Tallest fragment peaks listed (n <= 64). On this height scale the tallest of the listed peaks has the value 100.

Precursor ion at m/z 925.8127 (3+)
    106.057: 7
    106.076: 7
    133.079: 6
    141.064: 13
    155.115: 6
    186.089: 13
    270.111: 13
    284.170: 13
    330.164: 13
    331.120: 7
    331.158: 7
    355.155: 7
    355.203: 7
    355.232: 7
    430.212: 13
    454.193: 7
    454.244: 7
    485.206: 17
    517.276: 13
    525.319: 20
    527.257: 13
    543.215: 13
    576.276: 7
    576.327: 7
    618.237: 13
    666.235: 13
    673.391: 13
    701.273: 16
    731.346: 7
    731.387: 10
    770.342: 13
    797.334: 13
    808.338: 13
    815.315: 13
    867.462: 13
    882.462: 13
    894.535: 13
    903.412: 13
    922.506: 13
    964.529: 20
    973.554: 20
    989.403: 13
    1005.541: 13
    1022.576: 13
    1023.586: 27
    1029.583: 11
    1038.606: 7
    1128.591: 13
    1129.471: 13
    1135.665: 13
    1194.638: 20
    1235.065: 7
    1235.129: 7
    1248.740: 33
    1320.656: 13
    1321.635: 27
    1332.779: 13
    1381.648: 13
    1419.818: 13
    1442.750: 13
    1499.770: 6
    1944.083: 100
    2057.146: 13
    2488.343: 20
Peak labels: [(284.170, "y2"), (525.319, "y4"), (1022.576, "y8"), (1135.665, "y9"), (1248.740, "y10"), (867.462, "y14++"), (1944.083, "y16"), (2057.146, "y17"), (2488.343, "y21"), (618.237, "b6"), (1005.541, "y8-NH3"), (1128.591, "y19-NH3++"), (141.064, "b2-H2O"), (270.111, "b3-H2O"), (485.206, "b5-H2O"), (701.273, "b7-H2O"), (1381.648, "b13-NH3"), (330.164, "int(DTL)"), (355.232, "int(LLQ)")]
Putative IDs:
- ASETNDTLPLNNQELLQQQIQIHK (strong)
Elemental formula: C118H195N35O42
Precursor mass error: -1.3 ppm
Share of listed intensity explained: 42%
Backbone bonds with an ion: 10 of 23
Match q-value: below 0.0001
Observed mass: 2774.416 Da

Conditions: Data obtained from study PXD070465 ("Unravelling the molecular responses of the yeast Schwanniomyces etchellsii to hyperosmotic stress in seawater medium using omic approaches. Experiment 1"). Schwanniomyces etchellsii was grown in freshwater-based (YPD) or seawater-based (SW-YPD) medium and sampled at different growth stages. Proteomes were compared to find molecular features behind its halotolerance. Sample details: organism: Schwanniomyces etchellsii; strain: CECT 11406; material: yeast cells. Protease: trypsin. For these measurements the instrument was TripleTOF 6600+.